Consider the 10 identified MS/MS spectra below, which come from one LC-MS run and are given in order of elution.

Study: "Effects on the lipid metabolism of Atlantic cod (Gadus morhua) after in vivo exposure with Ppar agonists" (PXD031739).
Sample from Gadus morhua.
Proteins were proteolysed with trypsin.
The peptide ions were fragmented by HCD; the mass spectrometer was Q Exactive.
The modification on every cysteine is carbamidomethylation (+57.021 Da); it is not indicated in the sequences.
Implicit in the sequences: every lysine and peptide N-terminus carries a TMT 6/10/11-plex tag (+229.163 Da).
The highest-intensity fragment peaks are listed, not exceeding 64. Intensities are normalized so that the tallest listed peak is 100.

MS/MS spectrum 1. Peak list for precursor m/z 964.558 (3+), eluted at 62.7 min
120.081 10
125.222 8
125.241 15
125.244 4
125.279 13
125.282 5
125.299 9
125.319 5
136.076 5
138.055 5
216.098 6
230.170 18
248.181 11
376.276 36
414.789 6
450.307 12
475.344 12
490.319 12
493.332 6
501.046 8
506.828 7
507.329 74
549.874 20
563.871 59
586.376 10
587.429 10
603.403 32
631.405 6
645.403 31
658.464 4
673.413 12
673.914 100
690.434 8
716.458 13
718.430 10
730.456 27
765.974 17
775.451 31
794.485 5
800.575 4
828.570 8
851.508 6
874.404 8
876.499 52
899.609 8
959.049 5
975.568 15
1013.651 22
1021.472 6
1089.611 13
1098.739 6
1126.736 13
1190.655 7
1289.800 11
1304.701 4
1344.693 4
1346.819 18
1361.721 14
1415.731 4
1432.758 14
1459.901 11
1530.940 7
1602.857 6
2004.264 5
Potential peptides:
#1 KAGIANLYGIAGNTNVTGDQVK - 99%
Theoretical neutral mass: 2890.6485 Da
Measured neutral mass: 2890.652 Da
Stretches of unproven order: G3-I4
Fragment annotation:
m/z 376.28: y1
m/z 475.34: y2
m/z 603.40: y3
m/z 718.43: y4
m/z 775.45: y5
m/z 876.50: y6
m/z 975.57: y7
m/z 1089.61: y8
m/z 1190.66: y9
m/z 1304.70: y10
m/z 1361.72: y11
m/z 1432.76: y12
m/z 1602.86: y14
m/z 587.43: b1
m/z 658.46: b2
m/z 828.57: b4
m/z 414.79: b4++
m/z 899.61: b5
m/z 450.31: b5++
m/z 1013.65: b6
m/z 507.33: b6++
m/z 1126.74: b7
m/z 563.87: b7++
m/z 1289.80: b8
m/z 645.40: b8++
m/z 1346.82: b9
m/z 673.91: b9++
m/z 1459.90: b10
m/z 730.46: b10++
m/z 1530.94: b11
m/z 765.97: b11++
m/z 794.49: b12++
m/z 851.51: b13++
m/z 959.05: b15++
m/z 586.38: y3-NH3
m/z 1344.69: y11-NH3
m/z 1415.73: y12-NH3
m/z 800.58: a4
m/z 1098.74: a7
m/z 216.10: NT internal
m/z 136.08: immonium Y
m/z 230.17: cleaved tag

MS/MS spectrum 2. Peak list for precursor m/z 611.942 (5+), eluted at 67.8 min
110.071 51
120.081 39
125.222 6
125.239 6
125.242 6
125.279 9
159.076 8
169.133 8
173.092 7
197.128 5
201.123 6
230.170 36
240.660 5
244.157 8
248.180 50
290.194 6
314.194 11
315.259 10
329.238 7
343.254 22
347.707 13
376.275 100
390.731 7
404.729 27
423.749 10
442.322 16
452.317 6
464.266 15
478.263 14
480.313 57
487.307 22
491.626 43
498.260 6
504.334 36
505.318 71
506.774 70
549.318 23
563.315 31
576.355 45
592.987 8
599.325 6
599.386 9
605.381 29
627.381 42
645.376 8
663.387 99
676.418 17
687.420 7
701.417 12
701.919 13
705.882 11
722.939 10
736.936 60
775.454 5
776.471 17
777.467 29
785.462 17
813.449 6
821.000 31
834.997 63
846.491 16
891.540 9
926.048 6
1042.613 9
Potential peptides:
#1 VIHDNFGIVEGLM(ox)STVHAITATQK - 90%
Theoretical neutral mass: 3054.6578 Da
Measured neutral mass: 3054.674 Da
Stretches of unproven order: V9-G11, L12-I19
Fragment annotation:
m/z 376.28: y1
m/z 504.33: y2
m/z 605.38: y3
m/z 676.42: y4
m/z 777.47: y5
m/z 329.24: b1
m/z 442.32: b2
m/z 290.19: b3++
m/z 347.71: b4++
m/z 404.73: b5++
m/z 478.26: b6++
m/z 506.77: b7++
m/z 563.32: b8++
m/z 705.88: b11++
m/z 487.31: y2-NH3
m/z 244.16: y2-NH3++
m/z 498.26: b7-NH3++
m/z 110.07: immonium H
m/z 120.08: immonium F
m/z 230.17: cleaved tag

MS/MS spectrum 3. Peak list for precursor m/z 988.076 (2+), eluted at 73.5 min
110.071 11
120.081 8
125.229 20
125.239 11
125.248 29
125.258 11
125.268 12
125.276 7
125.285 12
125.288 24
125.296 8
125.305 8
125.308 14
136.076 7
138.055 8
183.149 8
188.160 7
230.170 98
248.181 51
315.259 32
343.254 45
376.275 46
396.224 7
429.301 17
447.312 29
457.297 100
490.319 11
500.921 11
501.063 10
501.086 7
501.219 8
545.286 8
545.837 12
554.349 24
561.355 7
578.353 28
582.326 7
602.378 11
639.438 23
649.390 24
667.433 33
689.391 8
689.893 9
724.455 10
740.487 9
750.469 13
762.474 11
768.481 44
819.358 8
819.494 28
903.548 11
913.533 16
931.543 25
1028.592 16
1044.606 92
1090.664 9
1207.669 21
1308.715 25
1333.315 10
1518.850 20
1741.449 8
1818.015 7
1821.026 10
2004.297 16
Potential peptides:
#1 LNPITYPQGLAMAK - 99%
Theoretical neutral mass: 1974.1378 Da
Measured neutral mass: 1974.137 Da
Stretches of unproven order: none
Fragment annotation:
m/z 376.28: y1
m/z 447.31: y2
m/z 578.35: y3
m/z 649.39: y4
m/z 762.47: y5
m/z 819.49: y6
m/z 1044.61: y8
m/z 1207.67: y9
m/z 1308.72: y10
m/z 1518.85: y12
m/z 343.25: b1
m/z 457.30: b2
m/z 554.35: b3
m/z 667.43: b4
m/z 768.48: b5
m/z 931.54: b6
m/z 1028.59: b7
m/z 750.47: b5-H2O
m/z 913.53: b6-H2O
m/z 315.26: a1
m/z 429.30: a2
m/z 639.44: a4
m/z 740.49: a5
m/z 903.55: a6
m/z 396.22: PQGL internal
m/z 136.08: immonium Y
m/z 230.17: cleaved tag

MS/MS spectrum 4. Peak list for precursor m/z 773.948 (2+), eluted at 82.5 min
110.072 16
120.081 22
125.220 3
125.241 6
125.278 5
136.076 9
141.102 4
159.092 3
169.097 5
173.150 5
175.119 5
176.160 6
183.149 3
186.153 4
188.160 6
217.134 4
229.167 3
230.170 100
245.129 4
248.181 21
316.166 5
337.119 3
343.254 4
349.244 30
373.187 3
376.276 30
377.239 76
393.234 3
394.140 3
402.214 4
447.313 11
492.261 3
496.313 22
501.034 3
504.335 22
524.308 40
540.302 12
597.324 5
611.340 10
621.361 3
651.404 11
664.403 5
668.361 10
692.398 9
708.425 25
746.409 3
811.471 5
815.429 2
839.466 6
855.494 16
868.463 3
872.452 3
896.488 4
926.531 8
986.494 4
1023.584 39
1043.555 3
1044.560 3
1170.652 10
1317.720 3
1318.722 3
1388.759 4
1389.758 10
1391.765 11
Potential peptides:
#1 FFPAFGFGAK - 99%
Theoretical neutral mass: 1545.8750 Da
Measured neutral mass: 1545.881 Da
Stretches of unproven order: none
Fragment annotation:
m/z 376.28: y1
m/z 447.31: y2
m/z 504.34: y3
m/z 651.40: y4
m/z 708.43: y5
m/z 855.49: y6
m/z 926.53: y7
m/z 1023.58: y8
m/z 1170.65: y9
m/z 377.24: b1
m/z 524.31: b2
m/z 621.36: b3
m/z 692.40: b4
m/z 839.47: b5
m/z 896.49: b6
m/z 1043.56: b7
m/z 349.24: a1
m/z 496.31: a2
m/z 664.40: a4
m/z 811.47: a5
m/z 141.10: PA-CO internal
m/z 169.10: PA internal
m/z 217.13: FP-CO internal
m/z 245.13: FP internal
m/z 316.17: FPA internal
m/z 373.19: PAFG internal
m/z 120.08: immonium F
m/z 230.17: cleaved tag
m/z 1044.56: b7 isotope

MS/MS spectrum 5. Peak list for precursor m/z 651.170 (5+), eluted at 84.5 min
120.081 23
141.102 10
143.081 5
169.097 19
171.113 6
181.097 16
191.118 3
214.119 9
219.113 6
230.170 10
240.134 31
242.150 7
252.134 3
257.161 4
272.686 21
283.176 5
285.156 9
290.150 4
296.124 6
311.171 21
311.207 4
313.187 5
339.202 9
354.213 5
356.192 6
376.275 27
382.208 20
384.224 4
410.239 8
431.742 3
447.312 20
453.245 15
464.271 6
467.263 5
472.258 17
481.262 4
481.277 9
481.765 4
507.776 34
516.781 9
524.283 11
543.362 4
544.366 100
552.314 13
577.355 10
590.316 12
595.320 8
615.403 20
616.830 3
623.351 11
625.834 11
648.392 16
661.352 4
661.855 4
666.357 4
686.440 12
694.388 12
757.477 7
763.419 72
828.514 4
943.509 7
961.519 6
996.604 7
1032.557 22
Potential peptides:
#1 AYLADPTAFAAVAAPAAVAAAAAPAAAAAPAK - 90%
Theoretical neutral mass: 3250.8120 Da
Measured neutral mass: 3250.814 Da
Stretches of unproven order: A1-Y2, P6-T7, F9-A23, P24-A25
Fragment annotation:
m/z 376.28: y1
m/z 447.31: y2
m/z 544.37: y3
m/z 272.69: y3++
m/z 615.40: y4
m/z 686.44: y5
m/z 757.48: y6
m/z 828.51: y7
m/z 996.60: y9
m/z 464.27: b2
m/z 577.36: b3
m/z 648.39: b4
m/z 763.42: b5
m/z 961.52: b7
m/z 1032.56: b8
m/z 943.51: b7-H2O
m/z 141.10: AP-CO internal
m/z 143.08: AA internal
m/z 169.10: AP internal
m/z 171.11: AV internal
m/z 191.12: AF-CO internal
m/z 214.12: AAA internal
m/z 219.11: AF internal
m/z 240.13: AAP internal
m/z 242.15: AAV internal
m/z 285.16: AAAA internal
m/z 290.15: AFA internal
m/z 311.17: AAPA internal
m/z 313.19: AAVA internal
m/z 339.20: VAAP internal
m/z 382.21: PAAAA internal
m/z 410.24: PAAVA internal
m/z 453.25: PAAAAA internal
m/z 481.28: PAAVAA internal
m/z 120.08: immonium F
m/z 230.17: cleaved tag

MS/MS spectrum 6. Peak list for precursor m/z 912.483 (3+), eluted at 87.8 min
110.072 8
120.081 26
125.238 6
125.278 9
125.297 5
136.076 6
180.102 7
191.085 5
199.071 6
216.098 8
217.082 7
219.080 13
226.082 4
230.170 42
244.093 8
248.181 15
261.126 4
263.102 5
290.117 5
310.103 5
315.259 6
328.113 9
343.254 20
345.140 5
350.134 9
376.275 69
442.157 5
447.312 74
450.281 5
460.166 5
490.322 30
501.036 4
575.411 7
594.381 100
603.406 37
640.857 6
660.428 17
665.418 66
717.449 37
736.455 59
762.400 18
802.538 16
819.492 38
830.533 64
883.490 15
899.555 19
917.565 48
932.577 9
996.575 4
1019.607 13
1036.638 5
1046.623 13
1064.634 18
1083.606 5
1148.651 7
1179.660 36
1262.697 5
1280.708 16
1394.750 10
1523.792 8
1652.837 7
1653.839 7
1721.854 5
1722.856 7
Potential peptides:
#1 LFIGGLSFDTNEESLM(ox)AAFAK - 99%
Theoretical neutral mass: 2734.4293 Da
Measured neutral mass: 2734.427 Da
Stretches of unproven order: none
Fragment annotation:
m/z 376.28: y1
m/z 447.31: y2
m/z 594.38: y3
m/z 665.42: y4
m/z 736.46: y5
m/z 883.49: y6
m/z 996.58: y7
m/z 1083.61: y8
m/z 343.25: b1
m/z 490.32: b2
m/z 603.41: b3
m/z 660.43: b4
m/z 717.45: b5
m/z 830.53: b6
m/z 917.57: b7
m/z 1064.63: b8
m/z 1179.66: b9
m/z 1280.71: b10
m/z 1394.75: b11
m/z 1523.79: b12
m/z 1652.84: b13
m/z 819.49: y6-CH4SO
m/z 932.58: y7-CH4SO
m/z 1019.61: y8-CH4SO
m/z 1148.65: y9-CH4SO
m/z 899.56: b7-H2O
m/z 1046.62: b8-H2O
m/z 1262.70: b10-H2O
m/z 1721.85: b14-H2O
m/z 1722.86: b14-NH3
m/z 315.26: a1
m/z 575.41: a3
m/z 802.54: a6
m/z 1036.64: a8
m/z 191.09: M(ox)A-CO internal
m/z 199.07: DT-H2O internal
m/z 216.10: TN internal
m/z 217.08: DT internal
m/z 219.08: M(ox)A internal
m/z 226.08: NE-H2O internal
m/z 244.09: NE internal
m/z 261.13: LM(ox) internal
m/z 263.10: FD internal
m/z 290.12: M(ox)AA internal
m/z 345.14: TNE internal
m/z 350.13: SFD internal
m/z 460.17: DTNE internal
m/z 120.08: immonium F
m/z 230.17: cleaved tag
m/z 1653.84: b13 isotope

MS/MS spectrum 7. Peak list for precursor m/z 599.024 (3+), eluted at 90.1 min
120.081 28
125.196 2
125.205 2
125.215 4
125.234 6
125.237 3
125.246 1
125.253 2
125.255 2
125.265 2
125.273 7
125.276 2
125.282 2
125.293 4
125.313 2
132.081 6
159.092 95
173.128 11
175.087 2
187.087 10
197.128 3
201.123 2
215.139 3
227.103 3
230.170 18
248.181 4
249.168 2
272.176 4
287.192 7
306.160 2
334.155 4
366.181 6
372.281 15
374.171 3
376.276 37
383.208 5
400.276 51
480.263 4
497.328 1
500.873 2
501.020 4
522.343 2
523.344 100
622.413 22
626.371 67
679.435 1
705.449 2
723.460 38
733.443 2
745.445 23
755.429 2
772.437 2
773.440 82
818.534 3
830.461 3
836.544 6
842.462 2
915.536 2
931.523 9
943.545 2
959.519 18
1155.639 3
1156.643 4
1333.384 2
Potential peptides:
#1 GIPEFWLTVFK - 99%
Theoretical neutral mass: 1794.0486 Da
Measured neutral mass: 1794.050 Da
Stretches of unproven order: none
Fragment annotation:
m/z 376.28: y1
m/z 523.34: y2
m/z 622.41: y3
m/z 723.46: y4
m/z 836.54: y5
m/z 287.19: b1
m/z 400.28: b2
m/z 497.33: b3
m/z 626.37: b4
m/z 773.44: b5
m/z 959.52: b6
m/z 705.45: y4-H2O
m/z 818.53: y5-H2O
m/z 755.43: b5-H2O
m/z 1155.64: b8-H2O
m/z 372.28: a2
m/z 745.45: a5
m/z 931.52: a6
m/z 173.13: TV-CO internal
m/z 197.13: LT-H2O internal
m/z 201.12: TV internal
m/z 215.14: LT internal
m/z 227.10: PE internal
m/z 306.16: FW-CO internal
m/z 334.16: FW internal
m/z 374.17: PEF internal
m/z 120.08: immonium F
m/z 159.09: immonium W
m/z 230.17: cleaved tag

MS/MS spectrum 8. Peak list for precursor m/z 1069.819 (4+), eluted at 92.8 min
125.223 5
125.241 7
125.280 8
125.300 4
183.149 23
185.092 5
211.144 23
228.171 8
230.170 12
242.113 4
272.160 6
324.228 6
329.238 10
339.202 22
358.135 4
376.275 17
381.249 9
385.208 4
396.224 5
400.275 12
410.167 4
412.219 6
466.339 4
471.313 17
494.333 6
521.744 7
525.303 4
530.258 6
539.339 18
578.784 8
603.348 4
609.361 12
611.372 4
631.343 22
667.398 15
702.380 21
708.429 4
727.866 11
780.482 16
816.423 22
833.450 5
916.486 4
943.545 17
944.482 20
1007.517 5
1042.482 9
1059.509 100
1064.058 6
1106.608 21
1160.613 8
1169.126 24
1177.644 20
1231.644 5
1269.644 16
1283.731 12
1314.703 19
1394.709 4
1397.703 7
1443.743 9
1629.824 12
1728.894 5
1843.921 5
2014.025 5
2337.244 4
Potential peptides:
#1 VAACANQDPLQGTTGLIPLLGIDVWEHAYYLQYK - 99%
Theoretical neutral mass: 4275.2444 Da
Measured neutral mass: 4275.247 Da
Stretches of unproven order: P9-L10, G12-I17, P18-L19, G21-I22
Fragment annotation:
m/z 376.28: y1
m/z 539.34: y2
m/z 667.40: y3
m/z 780.48: y4
m/z 943.55: y5
m/z 1106.61: y6
m/z 1177.64: y7
m/z 1314.70: y8
m/z 1443.74: y9
m/z 1629.82: y10
m/z 1728.89: y11
m/z 1843.92: y12
m/z 2014.03: y14
m/z 1007.52: y14++
m/z 1064.06: y15++
m/z 2337.24: y17
m/z 1169.13: y17++
m/z 329.24: b1
m/z 400.28: b2
m/z 471.31: b3
m/z 631.34: b4
m/z 702.38: b5
m/z 816.42: b6
m/z 944.48: b7
m/z 1059.51: b8
m/z 1269.64: b10
m/z 1397.70: b11
m/z 1160.61: y7-NH3
m/z 1042.48: b8-NH3
m/z 603.35: a4
m/z 916.49: a7
m/z 183.15: PL-CO internal
m/z 211.14: PL internal
m/z 272.16: TGL internal
m/z 324.23: LIP internal
m/z 339.20: PLQ internal
m/z 358.14: NQD internal
m/z 381.25: GLIP internal
m/z 385.21: GIDV internal
m/z 396.22: PLQG internal
m/z 494.33: PLLGI internal
m/z 609.36: PLLGID internal
m/z 230.17: cleaved tag

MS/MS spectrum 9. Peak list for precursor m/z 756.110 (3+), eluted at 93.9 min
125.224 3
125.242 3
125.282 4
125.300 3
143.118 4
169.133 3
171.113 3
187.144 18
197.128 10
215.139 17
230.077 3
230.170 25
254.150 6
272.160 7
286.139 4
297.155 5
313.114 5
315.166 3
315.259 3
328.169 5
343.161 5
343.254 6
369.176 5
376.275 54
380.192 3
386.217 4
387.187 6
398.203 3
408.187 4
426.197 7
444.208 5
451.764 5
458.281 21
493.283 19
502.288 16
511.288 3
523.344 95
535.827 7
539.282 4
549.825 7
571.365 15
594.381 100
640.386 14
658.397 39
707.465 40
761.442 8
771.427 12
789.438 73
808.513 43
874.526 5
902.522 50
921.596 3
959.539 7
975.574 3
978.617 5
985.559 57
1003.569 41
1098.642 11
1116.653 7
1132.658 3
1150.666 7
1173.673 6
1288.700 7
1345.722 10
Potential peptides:
#1 IDLSMLTIGDGLTLAFK - 99%
Theoretical neutral mass: 2265.3060 Da
Measured neutral mass: 2265.308 Da
Stretches of unproven order: none
Fragment annotation:
m/z 376.28: y1
m/z 523.34: y2
m/z 594.38: y3
m/z 707.47: y4
m/z 808.51: y5
m/z 921.60: y6
m/z 978.62: y7
m/z 1150.67: y9
m/z 343.25: b1
m/z 458.28: b2
m/z 571.37: b3
m/z 658.40: b4
m/z 789.44: b5
m/z 902.52: b6
m/z 1003.57: b7
m/z 1116.65: b8
m/z 1173.67: b9
m/z 1288.70: b10
m/z 1345.72: b11
m/z 1132.66: y9-H2O
m/z 640.39: b4-H2O
m/z 771.43: b5-H2O
m/z 985.56: b7-H2O
m/z 1098.64: b8-H2O
m/z 315.26: a1
m/z 761.44: a5
m/z 874.53: a6
m/z 975.57: a7
m/z 143.12: IG-CO internal
m/z 171.11: IG internal
m/z 187.14: LT-CO internal
m/z 197.13: LT-H2O internal
m/z 215.14: LT internal
m/z 230.08: GDG internal
m/z 254.15: TIG-H2O internal
m/z 272.16: TIG internal
m/z 286.14: IGD internal
m/z 343.16: IGDG internal
m/z 387.19: TIGD internal
m/z 230.17: cleaved tag

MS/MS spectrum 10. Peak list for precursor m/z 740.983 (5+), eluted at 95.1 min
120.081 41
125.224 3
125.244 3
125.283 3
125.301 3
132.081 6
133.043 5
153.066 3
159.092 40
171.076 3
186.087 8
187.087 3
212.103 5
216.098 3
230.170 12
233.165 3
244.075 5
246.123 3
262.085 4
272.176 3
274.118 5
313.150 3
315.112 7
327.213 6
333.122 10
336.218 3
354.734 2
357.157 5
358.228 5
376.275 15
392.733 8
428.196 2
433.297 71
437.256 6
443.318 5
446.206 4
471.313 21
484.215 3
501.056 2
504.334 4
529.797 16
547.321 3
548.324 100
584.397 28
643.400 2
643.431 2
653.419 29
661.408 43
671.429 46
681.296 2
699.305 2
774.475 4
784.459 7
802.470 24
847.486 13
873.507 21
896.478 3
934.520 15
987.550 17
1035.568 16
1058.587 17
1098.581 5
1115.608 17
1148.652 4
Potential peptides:
#1 AGILSMANAGPNTNGSQFFICTAITSWLDGK - 99%
Theoretical neutral mass: 3699.8795 Da
Measured neutral mass: 3699.879 Da
Stretches of unproven order: A1-G2, P11-A23
Fragment annotation:
m/z 376.28: y1
m/z 433.30: y2
m/z 548.32: y3
m/z 661.41: y4
m/z 847.49: y5
m/z 934.52: y6
m/z 1035.57: y7
m/z 1148.65: y8
m/z 358.23: b2
m/z 471.31: b3
m/z 584.40: b4
m/z 671.43: b5
m/z 802.47: b6
m/z 873.51: b7
m/z 987.55: b8
m/z 1058.59: b9
m/z 1115.61: b10
m/z 643.40: y4-H2O
m/z 653.42: b5-H2O
m/z 784.46: b6-H2O
m/z 1098.58: b10-NH3
m/z 443.32: a3
m/z 643.43: a5
m/z 774.48: a6
m/z 186.09: AN internal
m/z 212.10: PN internal
m/z 216.10: NT internal
m/z 244.08: CT-H2O internal
m/z 246.12: SW-CO internal
m/z 262.09: CT internal
m/z 274.12: SW internal
m/z 313.15: PNT internal
m/z 315.11: CTA-H2O internal
m/z 333.12: CTA internal
m/z 446.21: ICTA internal
m/z 484.22: PNTNG internal
m/z 120.08: immonium F
m/z 133.04: immonium C(cam)
m/z 159.09: immonium W
m/z 230.17: cleaved tag